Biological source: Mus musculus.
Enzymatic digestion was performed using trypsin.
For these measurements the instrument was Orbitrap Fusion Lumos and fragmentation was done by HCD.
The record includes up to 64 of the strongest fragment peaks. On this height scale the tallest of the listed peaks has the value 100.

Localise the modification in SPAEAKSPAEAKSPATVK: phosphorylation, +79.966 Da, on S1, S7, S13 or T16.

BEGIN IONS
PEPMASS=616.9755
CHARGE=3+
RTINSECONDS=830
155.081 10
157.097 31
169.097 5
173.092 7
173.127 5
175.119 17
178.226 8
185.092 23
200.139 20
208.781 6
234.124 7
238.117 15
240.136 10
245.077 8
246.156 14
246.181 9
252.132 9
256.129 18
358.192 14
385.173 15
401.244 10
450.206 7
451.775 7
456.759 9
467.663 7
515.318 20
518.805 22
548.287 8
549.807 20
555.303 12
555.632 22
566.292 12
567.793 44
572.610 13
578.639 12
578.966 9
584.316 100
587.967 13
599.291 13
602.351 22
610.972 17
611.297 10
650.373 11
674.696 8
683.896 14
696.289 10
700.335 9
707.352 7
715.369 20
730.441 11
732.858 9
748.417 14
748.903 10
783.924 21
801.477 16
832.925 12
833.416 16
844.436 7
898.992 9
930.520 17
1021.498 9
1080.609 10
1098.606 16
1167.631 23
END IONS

The site is S7, that is, SPAEAKS(+79.97)PAEAKSPATVK. Ion evidence (b_2 at 185.092, b_3 at 256.129 and b_4 at 385.173) fits S7, not S1. With the modification on S7 there is a fit to y_11^2 at 549.807, y_6 at 602.351 and y_9 at 930.520; with it on S13 there is not. Agreement with y_5 at 515.318, y_11^2 at 549.807 and y_6 at 602.351 is found for S7 but not for T16.

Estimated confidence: 99%
Annotation:
155.081,int AT-H2O
157.097,a_2
169.097,int PA
173.092,int AT
185.092,b_2
200.139,int AK
238.117,b_3-H2O
246.181,y_2
256.129,b_3
385.173,b_4
401.244,y_8^2
456.759,y_9-H2O^2
515.318,y_5
549.807,y_11^2
566.292,b_6-H2O
584.316,precursor-H3PO4^3
587.967,y_17^3
602.351,y_6
610.972,precursor-H2O^3
611.297,precursor-NH3^3
683.896,y_14-H3PO4^2
730.441,y_7
748.417,y_15-H3PO4^2
783.924,y_16-H3PO4^2
801.477,y_8
832.925,y_16^2
930.520,y_9
1021.498,b_11-H3PO4
1080.609,y_11-H2O
1098.606,y_11
1167.631,y_12-H3PO4